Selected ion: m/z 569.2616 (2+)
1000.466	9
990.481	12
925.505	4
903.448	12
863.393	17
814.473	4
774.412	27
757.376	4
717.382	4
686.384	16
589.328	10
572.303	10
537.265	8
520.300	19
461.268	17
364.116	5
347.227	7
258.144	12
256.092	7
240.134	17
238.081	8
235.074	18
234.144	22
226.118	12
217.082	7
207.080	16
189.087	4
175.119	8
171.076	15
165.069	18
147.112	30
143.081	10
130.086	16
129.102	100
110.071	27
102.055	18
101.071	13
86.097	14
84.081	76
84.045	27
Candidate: M[Oxidation]SEGQQNLSK
Est. probability: 99%
Modifications: oxidation on M1; Molecular formula: C44H76N14O19S; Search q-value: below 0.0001; Taxon: Mytilus edulis
Annotation:
84.045: Imm-E-H2O
84.081: Imm-K-NH3
86.097: Imm-L/I
101.071: Imm-Q
102.055: Imm-E
129.102: y1-H2O
130.086: y1-NH3
147.112: y1
171.076: b2-CH4SO
207.080: a2
234.144: y2
235.074: b2
347.227: y3
364.116: b3
461.268: y4
537.265: precursor-CH4SO++
572.303: y5-NH3
589.328: y5
717.382: y6
757.376: y7-NH3
774.412: y7
903.448: y8
990.481: y9

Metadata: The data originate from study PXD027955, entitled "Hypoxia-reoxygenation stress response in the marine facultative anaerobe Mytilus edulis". Sample: Mytilus edulis. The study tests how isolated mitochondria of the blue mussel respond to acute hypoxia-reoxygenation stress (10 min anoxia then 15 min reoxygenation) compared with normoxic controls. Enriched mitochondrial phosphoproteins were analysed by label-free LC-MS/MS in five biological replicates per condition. Recorded for this sample: material: digestive gland mitochondria; extract: phosphoprotein enrichment; treatment: hypoxia-reoxygenation (10 min anoxia, 15 min reoxygenation). Proteolytic enzyme: trypsin. MS/MS acquired on Q Exactive.